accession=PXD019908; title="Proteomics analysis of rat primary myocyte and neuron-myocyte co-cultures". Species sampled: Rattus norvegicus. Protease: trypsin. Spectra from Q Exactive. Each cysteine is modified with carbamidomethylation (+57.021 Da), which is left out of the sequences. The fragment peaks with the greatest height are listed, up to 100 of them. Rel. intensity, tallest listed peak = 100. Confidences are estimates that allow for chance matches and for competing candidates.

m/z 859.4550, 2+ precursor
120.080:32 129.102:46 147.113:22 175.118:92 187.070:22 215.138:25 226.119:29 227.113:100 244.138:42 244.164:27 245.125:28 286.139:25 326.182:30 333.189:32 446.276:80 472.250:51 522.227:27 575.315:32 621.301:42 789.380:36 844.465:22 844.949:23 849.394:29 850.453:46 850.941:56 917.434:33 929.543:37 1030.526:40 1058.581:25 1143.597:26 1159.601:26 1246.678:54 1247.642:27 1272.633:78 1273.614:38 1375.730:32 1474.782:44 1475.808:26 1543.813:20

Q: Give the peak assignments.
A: 175.118 = y1, 333.189 = y3, 446.276 = y4, 575.315 = y5, 929.543 = y8, 1058.581 = y9, 1246.678 = y11, 1375.730 = y12, 1474.782 = y13, 244.138 = b2, 472.250 = b4, 789.380 = b7, 917.434 = b8, 1030.526 = b9, 1143.597 = b10, 1272.633 = b11, 1543.813 = b14, 245.125 = y2-NH3, 227.113 = b2-NH3, 326.182 = b3-NH3, 850.453 = precursor-H2O²⁺, 850.941 = precursor-NH3²⁺

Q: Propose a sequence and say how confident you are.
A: SRVESTEQLIEIASR (0.99)